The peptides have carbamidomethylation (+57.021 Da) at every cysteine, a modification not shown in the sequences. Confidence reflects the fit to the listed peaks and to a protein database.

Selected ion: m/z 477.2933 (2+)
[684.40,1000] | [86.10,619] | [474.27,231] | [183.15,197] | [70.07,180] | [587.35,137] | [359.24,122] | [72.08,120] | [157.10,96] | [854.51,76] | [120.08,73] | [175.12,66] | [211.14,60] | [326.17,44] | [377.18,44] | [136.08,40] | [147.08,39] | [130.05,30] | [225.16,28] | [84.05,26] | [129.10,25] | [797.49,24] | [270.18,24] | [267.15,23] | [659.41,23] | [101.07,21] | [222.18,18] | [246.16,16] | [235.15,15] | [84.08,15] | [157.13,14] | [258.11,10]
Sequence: VGLPIDIAR (99%)
Calculated mass: 952.5706 Da
Precursor error: +1.6 ppm
Bonds covered: 8 of 8
Neutral mass: 952.572 Da
Residues the ladder does not order: none
Ions assigned: 175.12 = y1 +R, 246.16 = y2 +A, 359.24 = y3 +I, 474.27 = y4 +D, 587.35 = y5 +I, 684.40 = y6 +P, 797.49 = y7 +L, 854.51 = y8 +G, 157.10 = b2 +VG, 270.18 = b3 +L, 129.10 = a2, 183.15 = int(LP-CO), 211.14 = int(LP), 326.17 = int(PID), 70.07 = immonium P, 72.08 = immonium V, 86.10 = immonium L/I

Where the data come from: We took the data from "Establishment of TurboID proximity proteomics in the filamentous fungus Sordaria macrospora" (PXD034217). Sample species: Sordaria macrospora. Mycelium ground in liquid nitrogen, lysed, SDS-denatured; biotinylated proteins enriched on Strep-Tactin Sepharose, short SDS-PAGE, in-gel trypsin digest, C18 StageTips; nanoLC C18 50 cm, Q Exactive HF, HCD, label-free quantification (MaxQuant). Experimental condition: material: mycelium; medium: Sordaria Westergaard's medium with 50 nM biotin and 40 mg/L arginine; time: 4 days growth; treatment: biotin boost 10 µM, 30 min; extract: biotin affinity purification (Strep-Tactin). The protease here was trypsin. The mass spectrometer used for acquisition was Q Exactive HF. Multiply charged fragments may be listed at their singly charged m/z, since the data were charge-deconvoluted.